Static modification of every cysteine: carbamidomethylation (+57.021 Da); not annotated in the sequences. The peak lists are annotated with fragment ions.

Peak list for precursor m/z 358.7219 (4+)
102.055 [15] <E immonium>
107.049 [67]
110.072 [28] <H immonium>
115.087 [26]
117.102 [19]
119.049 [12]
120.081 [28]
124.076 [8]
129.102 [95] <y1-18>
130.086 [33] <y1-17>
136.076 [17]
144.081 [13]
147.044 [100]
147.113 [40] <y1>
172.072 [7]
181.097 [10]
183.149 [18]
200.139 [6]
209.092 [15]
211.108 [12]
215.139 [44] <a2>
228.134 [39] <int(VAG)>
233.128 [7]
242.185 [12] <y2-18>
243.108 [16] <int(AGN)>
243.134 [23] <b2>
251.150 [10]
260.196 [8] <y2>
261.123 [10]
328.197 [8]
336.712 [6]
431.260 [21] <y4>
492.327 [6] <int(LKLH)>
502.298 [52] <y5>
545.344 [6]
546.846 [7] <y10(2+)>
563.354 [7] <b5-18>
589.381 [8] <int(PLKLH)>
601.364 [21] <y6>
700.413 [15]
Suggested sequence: LEPLKLHVAGNLK
Certainty: 99%
Error: -1.7 ppm; Bond coverage: 7 of 12; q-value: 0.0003; Protein match: Apolipoprotein B-100 (APOB, P04114); Residues: 1816-1828; Organism: Homo sapiens; Residues whose order the peaks leave open: L1-E2, L4-H7, G10-N11

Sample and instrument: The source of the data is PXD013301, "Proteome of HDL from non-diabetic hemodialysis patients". Sample: Homo sapiens. Sample conditions: material: HDL from plasma; clinical group: hemodialysis, non-diabetic. The proteins were cleaved with trypsin. The data come from Q Exactive.